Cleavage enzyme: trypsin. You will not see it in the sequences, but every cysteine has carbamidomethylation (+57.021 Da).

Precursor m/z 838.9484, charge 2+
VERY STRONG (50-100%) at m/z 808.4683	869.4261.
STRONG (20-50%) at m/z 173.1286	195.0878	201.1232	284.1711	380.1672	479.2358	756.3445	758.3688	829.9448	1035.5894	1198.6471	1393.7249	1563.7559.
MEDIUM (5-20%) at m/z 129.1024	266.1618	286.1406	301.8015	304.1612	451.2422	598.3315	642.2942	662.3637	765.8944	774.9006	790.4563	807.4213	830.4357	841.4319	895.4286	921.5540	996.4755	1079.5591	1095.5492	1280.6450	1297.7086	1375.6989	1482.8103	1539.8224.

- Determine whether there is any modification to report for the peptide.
  The answer is no.

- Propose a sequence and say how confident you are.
  * HGGQVYNIPLGGSLHK, 99%

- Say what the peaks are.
  284.1711,y2
598.3315,y6
808.4683,y8
921.5540,y9
1035.5894,y10
1198.6471,y11
1297.7086,y12
1482.8103,y14
1539.8224,y15
195.0878,b2
380.1672,b4
479.2358,b5
642.2942,b6
756.3445,b7
869.4261,b8
1079.5591,b10
1280.6450,b13
1393.7249,b14
765.8944,b15++
129.1024,y1-H2O
266.1618,y2-H2O
790.4563,y8-H2O
1375.6989,b14-H2O
451.2422,a5
841.4319,a8
829.9448,p-H2O++
830.4357,p-NH3++
173.1286,SL-CO internal
201.1232,SL internal

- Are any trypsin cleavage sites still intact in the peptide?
  None.

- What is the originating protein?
  Proteasome subunit beta (SMACR_08650, A0A8S8ZKE0), residues 136 to 151.

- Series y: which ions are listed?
  y2, y6, y8, y9, y10, y11, y12, y14 and y15.

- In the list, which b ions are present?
  b2, b4, b5, b6, b7, b8, b10, b13, b14 and b15.